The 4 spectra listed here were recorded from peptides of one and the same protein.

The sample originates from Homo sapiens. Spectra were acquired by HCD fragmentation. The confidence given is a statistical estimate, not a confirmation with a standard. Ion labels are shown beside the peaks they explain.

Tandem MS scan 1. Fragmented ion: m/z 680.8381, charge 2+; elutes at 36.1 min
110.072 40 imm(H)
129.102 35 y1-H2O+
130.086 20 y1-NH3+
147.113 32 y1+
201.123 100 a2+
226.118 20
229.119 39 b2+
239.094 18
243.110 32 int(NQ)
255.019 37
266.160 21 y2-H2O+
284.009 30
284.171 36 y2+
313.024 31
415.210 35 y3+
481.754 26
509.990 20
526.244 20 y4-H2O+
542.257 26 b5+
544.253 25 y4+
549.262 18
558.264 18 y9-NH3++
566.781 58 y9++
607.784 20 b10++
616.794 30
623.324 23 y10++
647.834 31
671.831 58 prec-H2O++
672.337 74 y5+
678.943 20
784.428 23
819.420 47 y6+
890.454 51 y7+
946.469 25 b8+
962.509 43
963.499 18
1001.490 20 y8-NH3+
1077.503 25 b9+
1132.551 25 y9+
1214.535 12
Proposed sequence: DLNQAFKEMHK
Certainty: high, 99%
Runners-up: none found

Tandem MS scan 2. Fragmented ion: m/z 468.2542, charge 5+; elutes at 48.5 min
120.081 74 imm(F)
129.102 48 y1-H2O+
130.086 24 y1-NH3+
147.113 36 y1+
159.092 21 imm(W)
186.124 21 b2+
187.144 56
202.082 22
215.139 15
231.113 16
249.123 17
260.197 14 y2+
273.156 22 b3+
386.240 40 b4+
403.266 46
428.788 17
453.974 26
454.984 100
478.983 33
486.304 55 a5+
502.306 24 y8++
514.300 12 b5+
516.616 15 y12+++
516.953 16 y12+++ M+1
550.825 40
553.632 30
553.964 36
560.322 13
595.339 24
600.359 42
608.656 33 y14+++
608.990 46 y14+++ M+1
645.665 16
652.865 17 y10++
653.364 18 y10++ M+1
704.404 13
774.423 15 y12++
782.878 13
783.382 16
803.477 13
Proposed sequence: KGSLQFEDKWDFMRPIVLK
Certainty: high, 99%
Runners-up: none found

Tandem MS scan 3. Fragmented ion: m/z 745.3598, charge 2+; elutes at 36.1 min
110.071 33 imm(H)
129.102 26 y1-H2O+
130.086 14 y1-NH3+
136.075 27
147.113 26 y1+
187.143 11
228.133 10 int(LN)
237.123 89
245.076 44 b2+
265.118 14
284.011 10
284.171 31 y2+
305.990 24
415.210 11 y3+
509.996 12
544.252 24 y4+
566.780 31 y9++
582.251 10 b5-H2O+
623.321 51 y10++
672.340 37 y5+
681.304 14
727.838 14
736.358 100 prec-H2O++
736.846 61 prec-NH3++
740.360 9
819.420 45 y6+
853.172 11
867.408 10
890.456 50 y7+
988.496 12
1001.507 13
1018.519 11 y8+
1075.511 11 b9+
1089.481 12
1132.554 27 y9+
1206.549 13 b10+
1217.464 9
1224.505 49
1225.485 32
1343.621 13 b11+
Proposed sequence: EDLNQAFKEMHK
Certainty: high, 99%
Runners-up: none found

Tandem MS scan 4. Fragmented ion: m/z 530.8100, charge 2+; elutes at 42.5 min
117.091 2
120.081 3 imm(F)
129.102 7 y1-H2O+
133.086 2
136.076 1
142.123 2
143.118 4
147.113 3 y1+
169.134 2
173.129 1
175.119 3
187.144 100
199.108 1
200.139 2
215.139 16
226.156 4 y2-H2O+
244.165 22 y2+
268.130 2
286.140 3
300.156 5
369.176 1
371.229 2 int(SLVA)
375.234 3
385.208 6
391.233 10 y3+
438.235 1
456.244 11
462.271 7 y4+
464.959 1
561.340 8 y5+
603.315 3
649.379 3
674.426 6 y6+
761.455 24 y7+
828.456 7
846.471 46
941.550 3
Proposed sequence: LWSLVAFPK
Certainty: fairly high, 90%
Runners-up: none found

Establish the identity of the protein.
Cullin-5 (CUL5, Q93034).

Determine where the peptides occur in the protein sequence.
KGSLQFEDKWDFMRPIVLK (10-28), EDLNQAFKEMHK (504-515), DLNQAFKEMHK (505-515), LWSLVAFPK (634-642).

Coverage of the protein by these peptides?
Coverage by residue: 40 of 780 (5%).